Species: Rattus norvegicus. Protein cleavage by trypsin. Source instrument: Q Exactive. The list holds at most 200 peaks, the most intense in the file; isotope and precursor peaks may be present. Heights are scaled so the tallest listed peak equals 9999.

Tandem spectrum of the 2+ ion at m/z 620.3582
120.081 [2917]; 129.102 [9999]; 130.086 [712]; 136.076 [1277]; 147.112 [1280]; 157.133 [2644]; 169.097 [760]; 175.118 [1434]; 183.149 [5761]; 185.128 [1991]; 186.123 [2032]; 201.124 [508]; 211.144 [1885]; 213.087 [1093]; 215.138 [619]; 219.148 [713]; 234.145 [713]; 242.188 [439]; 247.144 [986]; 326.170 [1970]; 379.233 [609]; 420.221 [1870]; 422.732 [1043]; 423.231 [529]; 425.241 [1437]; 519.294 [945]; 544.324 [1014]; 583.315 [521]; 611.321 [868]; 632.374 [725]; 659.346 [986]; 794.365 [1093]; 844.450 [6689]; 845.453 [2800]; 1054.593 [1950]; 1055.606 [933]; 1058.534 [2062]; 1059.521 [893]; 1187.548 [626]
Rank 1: GKPIPDIVWSK
Certainty: 0.99
Mods: none
Calculated monoisotopic mass: 1238.7023 Da
Share of listed intensity explained: 56%
Backbone bonds with an ion: 7 of 10
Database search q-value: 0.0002
Protein match: Titin (Ttn, A0A8I5ZUN3)
Protein's organism: Rattus norvegicus
Neutral mass: 1238.702 Da
Order not fixed by the main ion series: G1-K2, P3-I4, P5-D6
Identified fragments: y1-H2O (129.102) | y7 (844.450) | y7 isotope (845.453) | b2 (186.123) | internal-IPD (326.170) | y9 (1054.593) | y3 (420.221) | internal-PDIV (425.241) | y1 (147.112) | y7++ (422.732) | y4 (519.294) | y9 isotope (1055.606) | internal-PDIVW (611.321) | b2-NH3 (169.097) | y5 (632.374) | y2 (234.145) | y1-NH3 (130.086) | b4-NH3 (379.233) | y7++ isotope (423.231)